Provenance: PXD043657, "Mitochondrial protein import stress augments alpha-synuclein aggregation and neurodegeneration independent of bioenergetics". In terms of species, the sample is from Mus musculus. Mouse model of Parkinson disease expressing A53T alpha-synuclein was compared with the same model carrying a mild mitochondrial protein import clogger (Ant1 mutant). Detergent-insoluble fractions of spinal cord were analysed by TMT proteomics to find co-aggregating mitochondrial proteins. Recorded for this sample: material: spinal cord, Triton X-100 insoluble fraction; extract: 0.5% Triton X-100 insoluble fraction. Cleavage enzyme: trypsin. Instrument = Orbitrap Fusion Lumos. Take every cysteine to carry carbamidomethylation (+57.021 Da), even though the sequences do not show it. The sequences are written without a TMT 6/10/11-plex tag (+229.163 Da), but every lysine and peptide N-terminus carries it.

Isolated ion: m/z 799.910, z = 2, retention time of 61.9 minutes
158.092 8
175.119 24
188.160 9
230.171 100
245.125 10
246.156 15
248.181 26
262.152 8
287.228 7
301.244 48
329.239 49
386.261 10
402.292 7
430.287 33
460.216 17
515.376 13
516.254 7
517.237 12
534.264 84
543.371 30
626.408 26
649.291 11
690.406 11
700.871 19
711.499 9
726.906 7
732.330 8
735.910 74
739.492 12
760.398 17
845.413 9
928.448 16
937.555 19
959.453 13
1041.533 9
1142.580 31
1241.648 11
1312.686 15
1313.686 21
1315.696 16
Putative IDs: {"VTLM[Oxidation]LM[Oxidation]DQGSSR": "99%"}
Mods: oxidation on M4 and oxidation on M6 | Formula: C62[13C]4H116N17[15N]O23S2 | Species: Mus musculus | Precursor neutral mass: 1597.805 Da | Residues the ladder does not order: L5-M6, Q8-S10
Fragment ions: 158.09 is y1-NH3, 175.12 is y1, 230.17 is tag ion, 245.13 is y2-NH3, 262.15 is y2, 301.24 is a1, 329.24 is b1, 402.29 is a2, 430.29 is b2, 515.38 is a3, 516.25 is y5-H2O, 517.24 is y5-NH3, 534.26 is y5, 543.37 is b3, 626.41 is b4-CH4SO, 649.29 is y6, 690.41 is b4, 732.33 is y7-CH4SO, 739.49 is b5-CH4SO, 845.41 is y8-CH4SO